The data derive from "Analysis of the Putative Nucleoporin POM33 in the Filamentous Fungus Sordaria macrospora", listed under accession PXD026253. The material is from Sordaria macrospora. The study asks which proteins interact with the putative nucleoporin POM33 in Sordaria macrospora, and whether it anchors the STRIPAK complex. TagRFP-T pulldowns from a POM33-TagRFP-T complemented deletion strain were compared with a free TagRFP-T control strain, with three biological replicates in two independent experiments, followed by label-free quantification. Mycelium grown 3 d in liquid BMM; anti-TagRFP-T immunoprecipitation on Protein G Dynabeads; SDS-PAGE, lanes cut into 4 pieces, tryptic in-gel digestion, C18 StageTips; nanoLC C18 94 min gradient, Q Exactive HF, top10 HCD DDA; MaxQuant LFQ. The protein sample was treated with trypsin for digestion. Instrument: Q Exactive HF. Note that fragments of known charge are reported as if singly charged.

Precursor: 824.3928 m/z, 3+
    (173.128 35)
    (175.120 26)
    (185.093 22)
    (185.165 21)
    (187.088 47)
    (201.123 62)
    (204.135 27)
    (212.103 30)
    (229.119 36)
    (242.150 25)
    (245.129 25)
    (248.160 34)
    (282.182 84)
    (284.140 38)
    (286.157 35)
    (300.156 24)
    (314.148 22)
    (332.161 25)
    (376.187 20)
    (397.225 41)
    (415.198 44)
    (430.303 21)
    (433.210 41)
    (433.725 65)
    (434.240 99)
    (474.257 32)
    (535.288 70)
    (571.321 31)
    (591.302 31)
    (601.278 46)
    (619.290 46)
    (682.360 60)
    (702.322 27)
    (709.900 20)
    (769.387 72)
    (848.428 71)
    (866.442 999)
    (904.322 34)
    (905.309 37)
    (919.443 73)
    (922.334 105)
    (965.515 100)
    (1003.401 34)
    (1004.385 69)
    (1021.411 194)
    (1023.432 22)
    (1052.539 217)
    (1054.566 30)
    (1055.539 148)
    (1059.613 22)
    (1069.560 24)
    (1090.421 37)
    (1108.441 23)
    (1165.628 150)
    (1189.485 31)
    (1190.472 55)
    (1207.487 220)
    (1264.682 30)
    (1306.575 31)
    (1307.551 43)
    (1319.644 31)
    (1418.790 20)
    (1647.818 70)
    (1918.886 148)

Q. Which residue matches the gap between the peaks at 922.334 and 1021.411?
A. Gap of 99.077 observed, consistent with residue mass 99.068 for valine (V).

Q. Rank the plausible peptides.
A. VTDDFNDDVWVLSVPSFTWTK - 99%

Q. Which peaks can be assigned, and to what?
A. 866.442 -> y7; 1207.487 -> b10; 1052.539 -> y9; 1021.411 -> b9; 1165.628 -> y10; 1918.886 -> b17-H2O; 922.334 -> b8; 965.515 -> y8; 434.240 -> y3; 769.387 -> y6; 848.428 -> y7-H2O; 535.288 -> y4; 1004.385 -> b9-NH3; 433.725 -> y7++; 201.123 -> b2; 682.360 -> y5; 1190.472 -> b10-NH3; 619.290 -> PSFTW internal; 433.210 -> PSFT internal; 905.309 -> b8-NH3; 173.128 -> a2; 286.157 -> VW internal; 248.160 -> y2; 1003.401 -> b9-H2O; 904.322 -> b8-H2O; 474.257 -> y8-H2O++; 1306.575 -> b11; 1189.485 -> b10-H2O; 1264.682 -> y11; 332.161 -> PSF internal; 185.093 -> PS internal; 314.148 -> PSF-H2O internal; 376.187 -> y6-H2O++

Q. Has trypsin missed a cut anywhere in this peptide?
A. There are none.

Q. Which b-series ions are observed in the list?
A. b2, b8, b9, b10 and b11.

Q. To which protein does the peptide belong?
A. Uncharacterized protein (SMACR_09267, A0A8S8ZEP6), residues 362 to 382.